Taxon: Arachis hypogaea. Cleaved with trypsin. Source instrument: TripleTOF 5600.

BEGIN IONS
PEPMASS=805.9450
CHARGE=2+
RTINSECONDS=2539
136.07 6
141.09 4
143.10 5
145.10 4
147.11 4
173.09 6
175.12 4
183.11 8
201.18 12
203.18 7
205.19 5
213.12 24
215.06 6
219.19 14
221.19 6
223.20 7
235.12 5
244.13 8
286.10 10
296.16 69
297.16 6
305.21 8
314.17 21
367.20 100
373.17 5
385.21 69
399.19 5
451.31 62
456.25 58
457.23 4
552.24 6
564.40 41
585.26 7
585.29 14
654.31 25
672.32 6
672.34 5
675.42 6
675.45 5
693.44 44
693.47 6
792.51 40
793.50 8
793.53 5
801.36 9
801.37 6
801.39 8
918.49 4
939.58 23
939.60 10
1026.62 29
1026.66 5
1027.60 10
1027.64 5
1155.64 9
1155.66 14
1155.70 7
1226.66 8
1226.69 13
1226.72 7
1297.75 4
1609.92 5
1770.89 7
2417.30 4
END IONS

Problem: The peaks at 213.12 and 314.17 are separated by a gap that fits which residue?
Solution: With a residue mass of 101.05, threonine (T) matches the gap of 101.05.

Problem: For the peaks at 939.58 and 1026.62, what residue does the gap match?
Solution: gap=87.04; residue=serine (S); residue mass=87.03

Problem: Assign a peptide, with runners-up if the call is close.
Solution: [Acetyl]-AVTAAESFVEIK[iTRAQ8plex]
Match probability: 99%

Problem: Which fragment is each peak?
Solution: 145.10 [int. TA-CO], 173.09 [int. TA], 213.12 [b2], 244.13 [int. TAA], 296.16 [b3-H2O], 314.17 [b3], 367.20 [b4-H2O], 373.17 [int. TAAE], 385.21 [b4], 451.31 [y1], 456.25 [b5], 564.40 [y2], 585.29 [b6], 654.31 [b7-H2O], 672.32 [b7], 675.45 [y3-H2O], 693.44 [y3], 792.51 [y4], 801.37 [b8-H2O], 939.58 [y5], 1026.62 [y6], 1155.66 [y7], 1226.69 [y8], 1297.75 [y9]

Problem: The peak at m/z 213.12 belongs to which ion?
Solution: The signal at m/z 213.12 corresponds to b2, namely the first 2 residues (AV), charge 1+.

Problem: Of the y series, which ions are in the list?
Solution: y1, y2, y3, y4, y5, y6, y7, y8 and y9.

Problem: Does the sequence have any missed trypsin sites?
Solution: None were missed.

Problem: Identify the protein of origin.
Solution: TauD/TfdA-like domain-containing protein (Ahy_B08g094427, A0A444Y8W7), residues 2 to 13 (not unique: other genes encoding it, 1).